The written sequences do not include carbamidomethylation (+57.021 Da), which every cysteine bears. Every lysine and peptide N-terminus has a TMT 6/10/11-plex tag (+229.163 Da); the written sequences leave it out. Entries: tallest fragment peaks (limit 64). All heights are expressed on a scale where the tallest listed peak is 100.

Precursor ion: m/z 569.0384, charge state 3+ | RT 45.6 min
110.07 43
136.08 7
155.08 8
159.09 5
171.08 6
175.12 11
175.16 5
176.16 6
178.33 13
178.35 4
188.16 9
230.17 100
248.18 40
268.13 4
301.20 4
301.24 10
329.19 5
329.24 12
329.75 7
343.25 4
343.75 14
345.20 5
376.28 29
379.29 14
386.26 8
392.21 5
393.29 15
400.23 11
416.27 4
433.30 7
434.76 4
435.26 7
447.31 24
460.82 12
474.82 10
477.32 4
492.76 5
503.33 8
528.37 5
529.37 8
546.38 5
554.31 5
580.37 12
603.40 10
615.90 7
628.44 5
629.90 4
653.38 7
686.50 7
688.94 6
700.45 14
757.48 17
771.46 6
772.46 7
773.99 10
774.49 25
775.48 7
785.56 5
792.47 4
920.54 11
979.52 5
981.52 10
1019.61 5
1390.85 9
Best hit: VKVYGPGVAK [almost certain, 99%]
Modifications: only the fixed ones | Intensity explained: 47% | Cleavages seen: 9 of 9 | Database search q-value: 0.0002 | Protein match: Filamin-A (FLNA, P21333) | Position in protein: 772-781 | Taxon: Homo sapiens
Peak identities: 376.28 = y1 +K, 447.31 = y2 +A, 546.38 = y3 +V, 603.40 = y4 +G, 700.45 = y5 +P, 757.48 = y6 +G, 920.54 = y7 +Y, 1019.61 = y8 +V, 688.94 = y9++ +K, 329.24 = b1 +V, 686.50 = b2 +K, 343.75 = b2++, 785.56 = b3 +V, 393.29 = b3++, 474.82 = b4++ +Y, 503.33 = b5++ +G, 580.37 = b7++ +PG, 629.90 = b8++ +V, 528.37 = y3-H2O, 301.24 = a1, 136.08 = immonium Y, 230.17 = whole tag

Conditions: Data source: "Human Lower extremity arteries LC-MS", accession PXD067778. Sample origin: Homo sapiens. The study screens proteins in lower extremity arteries from patients with type 2 diabetes and from non-diabetic controls to find therapeutic targets for diabetic vascular complications. Three diabetic and three control artery samples, obtained at amputation, were labelled with a 6-plex TMT and measured together in repeated injections. Sample conditions: material: lower extremity artery. The sample was digested using trypsin. Instrument used: TripleTOF 5600. Fragmentation used: HCD.